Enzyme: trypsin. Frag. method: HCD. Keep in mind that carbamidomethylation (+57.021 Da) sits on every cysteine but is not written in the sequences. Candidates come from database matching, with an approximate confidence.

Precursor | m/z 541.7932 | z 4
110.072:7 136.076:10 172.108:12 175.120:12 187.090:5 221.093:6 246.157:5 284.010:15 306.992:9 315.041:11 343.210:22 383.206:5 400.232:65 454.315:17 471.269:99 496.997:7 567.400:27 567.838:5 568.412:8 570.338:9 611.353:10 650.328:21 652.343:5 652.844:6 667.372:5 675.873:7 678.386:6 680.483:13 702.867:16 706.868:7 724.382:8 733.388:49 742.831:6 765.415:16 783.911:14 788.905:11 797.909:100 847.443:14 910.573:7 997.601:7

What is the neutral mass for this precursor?
The m/z less the proton mass (1.00728), all multiplied by 4, is 2163.144 Da.

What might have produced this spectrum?
1. RVVVLLTESHSEDEVAGPAR | near certain

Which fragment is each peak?
Imm-H = 110.07 | y3++ = 172.11 | y1+ = 175.12 | y2+ = 246.16 | y3+ = 343.21 | y4-NH3+ = 383.21 | y4+ = 400.23 | b4+ = 454.32 | y5+ = 471.27 | b5+ = 567.40 | b10++ = 567.84 | y6+ = 570.34 | b11++ = 611.35 | b12++ = 675.87 | b6+ = 680.48 | b13-H2O++ = 724.38 | b13++ = 733.39 | y14++ = 742.83 | b14-H2O++ = 788.91 | b14++ = 797.91 | b15++ = 847.44 | b8+ = 910.57 | b9+ = 997.60

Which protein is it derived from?
von Willebrand factor A domain-containing protein 2 (VWA2, Q5GFL6), residues 447 to 466.

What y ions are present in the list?
y1, y2, y3, y4, y5, y6 and y14.

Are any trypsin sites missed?
Number missed: 1, directly after R1.